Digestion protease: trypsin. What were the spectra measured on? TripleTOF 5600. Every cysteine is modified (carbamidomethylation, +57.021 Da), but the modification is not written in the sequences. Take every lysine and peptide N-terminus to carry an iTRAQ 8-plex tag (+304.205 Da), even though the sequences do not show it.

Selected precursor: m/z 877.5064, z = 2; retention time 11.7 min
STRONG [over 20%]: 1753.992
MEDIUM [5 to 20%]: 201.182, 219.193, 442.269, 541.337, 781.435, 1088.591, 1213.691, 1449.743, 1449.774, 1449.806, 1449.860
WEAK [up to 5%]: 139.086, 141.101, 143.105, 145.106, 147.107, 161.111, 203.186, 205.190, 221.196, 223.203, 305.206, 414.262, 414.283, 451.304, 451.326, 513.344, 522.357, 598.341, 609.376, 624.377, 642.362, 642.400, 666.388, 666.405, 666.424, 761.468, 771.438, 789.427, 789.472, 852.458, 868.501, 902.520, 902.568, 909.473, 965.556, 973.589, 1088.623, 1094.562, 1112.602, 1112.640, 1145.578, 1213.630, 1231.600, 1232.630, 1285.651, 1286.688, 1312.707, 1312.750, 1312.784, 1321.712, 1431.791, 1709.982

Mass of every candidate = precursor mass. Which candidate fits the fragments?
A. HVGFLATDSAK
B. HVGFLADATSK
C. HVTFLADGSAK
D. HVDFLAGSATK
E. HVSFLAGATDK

C
Matched b and y ion counts: 7 for A, 5 for B, 15 for C, 5 for D and 5 for E.

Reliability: 0.99
Interpreted peaks:
m/z 414.283: a1
m/z 442.269: b1
m/z 451.326: y1
m/z 513.344: a2
m/z 522.357: y2
m/z 541.337: b2
m/z 598.341: y9-18^2+
m/z 609.376: y3
m/z 624.377: b3-18
m/z 642.400: b3
m/z 666.405: y4
m/z 771.438: b4-18
m/z 781.435: y5
m/z 852.458: y6
m/z 868.501: parent-18^2+
m/z 965.556: y7
m/z 973.589: b6
m/z 1088.591: b7
m/z 1112.640: y8
m/z 1213.691: y9
m/z 1312.750: y10